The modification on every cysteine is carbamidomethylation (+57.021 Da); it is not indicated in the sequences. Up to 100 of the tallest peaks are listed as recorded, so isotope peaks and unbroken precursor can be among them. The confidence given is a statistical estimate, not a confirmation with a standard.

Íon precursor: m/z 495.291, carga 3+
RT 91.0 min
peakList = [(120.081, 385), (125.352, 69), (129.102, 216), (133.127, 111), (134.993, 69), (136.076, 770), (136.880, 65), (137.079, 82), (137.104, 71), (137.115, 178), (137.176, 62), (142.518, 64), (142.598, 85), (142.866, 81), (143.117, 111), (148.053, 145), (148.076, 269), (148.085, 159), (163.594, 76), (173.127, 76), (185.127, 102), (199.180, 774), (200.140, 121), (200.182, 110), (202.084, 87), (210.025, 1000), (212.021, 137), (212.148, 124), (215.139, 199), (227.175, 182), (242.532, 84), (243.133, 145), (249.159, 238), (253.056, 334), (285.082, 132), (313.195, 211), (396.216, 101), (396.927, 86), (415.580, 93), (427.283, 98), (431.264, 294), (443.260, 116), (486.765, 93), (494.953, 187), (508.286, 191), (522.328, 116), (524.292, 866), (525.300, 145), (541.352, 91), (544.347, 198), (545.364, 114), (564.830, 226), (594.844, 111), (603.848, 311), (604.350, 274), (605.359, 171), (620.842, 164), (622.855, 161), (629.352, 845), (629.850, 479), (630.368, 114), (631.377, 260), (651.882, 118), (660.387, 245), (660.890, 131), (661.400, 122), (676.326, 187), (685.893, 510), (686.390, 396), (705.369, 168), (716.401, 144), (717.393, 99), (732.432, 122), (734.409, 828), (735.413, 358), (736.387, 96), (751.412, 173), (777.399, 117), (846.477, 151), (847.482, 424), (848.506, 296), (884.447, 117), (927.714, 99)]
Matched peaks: 212.15: y2 +GK[+8.0142], 313.20: y3 +T, 524.29: y5 +PN, 508.29: y9++, 564.83: y10++ +L, 629.35: y11++ +E, 685.89: y12++ +L, 227.18: b2 +IL, 137.12: y1-H2O, 620.84: y11-NH3++, 199.18: a2, 522.33: internal ELLR[+10.0083], 200.18: a2 M+1, 525.30: y5 M+1, 629.85: y11++ M+1, 686.39: y12++ M+1
Ranked matches:
1. ILELLR[+10.0083]PDPNTGK[+8.0142] [confident, 99%]
Modifications: a heavy SILAC label on R6 and a heavy SILAC label on K13
Elemental formula: C53[13C]12H112N12[15N]6O20
Calculated monoisotopic mass: 1482.8525 Da
Bond coverage: 7 of 12
Protein: Splicing factor 3B subunit 3 (SF3B3, Q15393)
Location: 37-49
Species: Homo sapiens
Precursor neutral mass: 1482.851 Da
Order taken from the database: L5-D8, P9-N10, G12-K13

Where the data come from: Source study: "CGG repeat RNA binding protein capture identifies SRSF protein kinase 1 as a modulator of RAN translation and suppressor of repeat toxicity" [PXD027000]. The sample originates from Homo sapiens. Recorded for this sample: strain: HEK293T; material: cells; extract: FLAG pull-down of PP7-tagged RNA. The protease used was trypsin. Instrument = Orbitrap Fusion; fragmentation = HCD.